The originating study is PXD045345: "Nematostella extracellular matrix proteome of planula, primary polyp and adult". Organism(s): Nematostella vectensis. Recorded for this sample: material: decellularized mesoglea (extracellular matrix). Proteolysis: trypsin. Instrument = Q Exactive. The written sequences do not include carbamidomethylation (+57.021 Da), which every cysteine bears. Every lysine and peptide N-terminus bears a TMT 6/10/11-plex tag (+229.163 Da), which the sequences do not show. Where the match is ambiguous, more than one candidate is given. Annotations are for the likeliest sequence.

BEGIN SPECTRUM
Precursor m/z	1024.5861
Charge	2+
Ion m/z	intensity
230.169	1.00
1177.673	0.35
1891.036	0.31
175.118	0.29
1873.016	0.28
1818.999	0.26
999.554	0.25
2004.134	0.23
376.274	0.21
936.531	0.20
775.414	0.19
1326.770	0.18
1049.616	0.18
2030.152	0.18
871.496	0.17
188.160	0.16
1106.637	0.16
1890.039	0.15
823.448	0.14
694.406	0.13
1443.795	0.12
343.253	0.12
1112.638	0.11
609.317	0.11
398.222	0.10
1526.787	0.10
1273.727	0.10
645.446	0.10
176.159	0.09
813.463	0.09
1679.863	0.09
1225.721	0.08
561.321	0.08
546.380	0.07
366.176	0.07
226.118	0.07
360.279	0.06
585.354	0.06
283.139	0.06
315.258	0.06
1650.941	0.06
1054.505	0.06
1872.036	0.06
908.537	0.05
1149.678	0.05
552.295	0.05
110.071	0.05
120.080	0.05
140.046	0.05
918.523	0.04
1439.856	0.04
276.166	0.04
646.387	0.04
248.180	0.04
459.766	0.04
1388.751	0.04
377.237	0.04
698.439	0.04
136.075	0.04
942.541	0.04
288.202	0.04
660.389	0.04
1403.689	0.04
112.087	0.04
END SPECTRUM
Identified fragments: Imm-R-NH3 112.087, y1 175.118, int. GAP 226.118, intact tag 230.169, y2 276.166, int. PQG 283.139, b2 398.222, b4 552.295, b5 609.317, y6 646.387, b7 823.448, y8 871.496, a8 908.537, b8-H2O 918.523, b8 936.531, y9 942.541, y10 999.554, b9 1049.616, b10 1106.637, y11 1112.638, a11 1149.678, b11 1177.673, y12 1225.721, y13 1326.770, y14 1439.856, y17 1650.941
Assignment: E[Dehydrated]GPGGITLIGAPQGTVLTR
Confidence: 85%
Lower-ranked matches: -
Mods: dehydration on E1
Error: -2.6 ppm
Matched intensity: 50%
Cleavages seen: 12 of 18
Neutral mass: 2047.158 Da
Order not fixed by the main ion series: E1-G2, P3-G4, P12-Q13, G14-L17